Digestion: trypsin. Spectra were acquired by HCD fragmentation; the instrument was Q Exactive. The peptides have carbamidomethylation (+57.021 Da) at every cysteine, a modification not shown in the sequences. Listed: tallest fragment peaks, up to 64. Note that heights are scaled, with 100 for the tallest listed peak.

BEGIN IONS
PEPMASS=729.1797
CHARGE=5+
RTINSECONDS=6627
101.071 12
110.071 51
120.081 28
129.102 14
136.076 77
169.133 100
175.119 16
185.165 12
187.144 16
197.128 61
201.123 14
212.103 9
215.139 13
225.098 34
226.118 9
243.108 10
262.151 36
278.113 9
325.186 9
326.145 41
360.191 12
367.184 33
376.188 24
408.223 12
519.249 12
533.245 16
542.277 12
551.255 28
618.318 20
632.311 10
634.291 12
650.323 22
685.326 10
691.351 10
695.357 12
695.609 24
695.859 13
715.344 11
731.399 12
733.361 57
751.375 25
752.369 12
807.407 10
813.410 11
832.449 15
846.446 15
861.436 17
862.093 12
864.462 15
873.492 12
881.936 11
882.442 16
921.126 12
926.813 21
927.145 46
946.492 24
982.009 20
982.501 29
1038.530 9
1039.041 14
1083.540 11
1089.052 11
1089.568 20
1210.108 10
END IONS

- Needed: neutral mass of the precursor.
  By the relation M = (m/z − 1.00728) × 5, M is 3640.862 Da.

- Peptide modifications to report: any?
  No, none to report.

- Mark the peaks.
  175.119 is y1+ +R | 262.151 is y2+ +S | 519.249 is y4+ +QE | 618.318 is y5+ +V | 731.399 is y6+ +L | 832.449 is y7+ +T | 946.492 is y8+ +N | 1083.540 is y9+ +H | 542.277 is y9++ | 813.410 is y14++ | 881.936 is y15++ +H | 982.009 is y17++ +SL | 1038.530 is y18++ +I | 1089.052 is y19++ +T | 1210.108 is y21++ +NQ | 861.436 is y22+++ +Y | 926.813 is y24+++ +PV | 225.098 is b2+ +SH | 326.145 is b3+ +T | 212.103 is b4++ +P | 551.255 is b6+ +GA | 650.323 is b7+ +V | 751.375 is b8+ +T | 376.188 is b8++ | 864.462 is b9+ +L | 733.361 is b14++ | 408.223 is y7-NH3++ | 533.245 is b6-H2O+ | 632.311 is b7-H2O+ | 367.184 is b8-H2O++ | 846.446 is b9-H2O+ | 169.133 is int PV-CO | 187.144 is int TL-CO | 197.128 is int PV | 201.123 is int VT | 215.139 is int TL | 226.118 is int PGA | 243.108 is int NQ | 278.113 is int YN | 325.186 is int PGAV | 360.191 is int PVY | 101.071 is Imm-Q | 110.071 is Imm-H | 136.076 is Imm-Y | 882.442 is y15++ isotope | 927.145 is y24+++ isotope | 1039.041 is y18++ isotope

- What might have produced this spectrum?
  SHTPGAVTLPVYNQTISLHQIETAHNTLVQESR
Probability correct: 99%

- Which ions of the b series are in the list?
  b2, b3, b4, b6, b7, b8, b9 and b14.

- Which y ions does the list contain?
  y1, y2, y4, y5, y6, y7, y8, y9, y14, y15, y17, y18, y19, y21, y22 and y24.

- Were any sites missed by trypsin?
  Zero.

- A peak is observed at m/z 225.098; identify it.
  Ion b2+ is the peak at m/z 225.098: the first 2 residues (SH), charge 1+.